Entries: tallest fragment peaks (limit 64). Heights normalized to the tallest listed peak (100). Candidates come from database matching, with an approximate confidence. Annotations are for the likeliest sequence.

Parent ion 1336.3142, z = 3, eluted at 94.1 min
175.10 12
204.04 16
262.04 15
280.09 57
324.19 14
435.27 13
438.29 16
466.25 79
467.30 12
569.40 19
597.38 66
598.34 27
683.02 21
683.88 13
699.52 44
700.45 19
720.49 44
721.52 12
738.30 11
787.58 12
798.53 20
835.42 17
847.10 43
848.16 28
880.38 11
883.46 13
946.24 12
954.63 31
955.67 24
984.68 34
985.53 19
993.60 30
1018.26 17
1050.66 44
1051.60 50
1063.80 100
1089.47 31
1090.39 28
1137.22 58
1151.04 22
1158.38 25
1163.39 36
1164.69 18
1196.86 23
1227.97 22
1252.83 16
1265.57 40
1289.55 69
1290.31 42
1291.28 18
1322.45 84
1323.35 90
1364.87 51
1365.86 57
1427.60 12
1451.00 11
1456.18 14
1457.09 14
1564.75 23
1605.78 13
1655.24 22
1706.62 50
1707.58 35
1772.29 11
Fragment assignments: y1+ +R = 175.10 | y6+ = 699.52 | y7+ +V = 798.53 | y9+ +GE = 984.68 | y13+ = 1364.87 | y13++ = 683.02 | y20++ = 1050.66 | y23++ +GSA = 1158.38 | y30++ = 1564.75 | b3+ +AAH = 280.09 | b4+ +W = 466.25 | b5+ +M = 597.38 | b8+ +PGE = 880.38 | b15++ = 847.10 | b18++ +GSA = 954.63 | b21++ +PGD = 1089.47 | b25++ = 1322.45 | b27++ +PL = 1427.60 | b32++ = 1655.24 | a4+ = 438.29 | a5+ = 569.40 | b4+ M+1 = 467.30 | b5+ M+1 = 598.34 | y6+ M+1 = 700.45 | y9+ M+1 = 985.53
Potential peptides:
  AAHWMPGEPRPAYLDGSAPGDFGFDPLGLGEVPANLER, probability 90%
PTMs: none; Elemental formula: C181H264N48O54S; Theoretical neutral mass: 4005.9108 Da; Precursor mass error: +2.5 ppm; Explained intensity: 42%; Bond coverage: 13 of 37; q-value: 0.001; Neutral mass: 4005.921 Da; Termini: one end was not made by the enzyme; Stretches of unproven order: A1-H3, P6-E8, P9-D15, G16-A18, P19-D21, F22-D25, P26-L27, G28-L29, G30-E31, P33-E37

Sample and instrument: The biological source of the sample is Arabidopsis thaliana. Sample details: material: seedlings; time: 10 days old. Digest: trypsin. Mass spectrometer: Orbitrap Fusion. Fragment masses are of low resolution, good to about 0.5 m/z.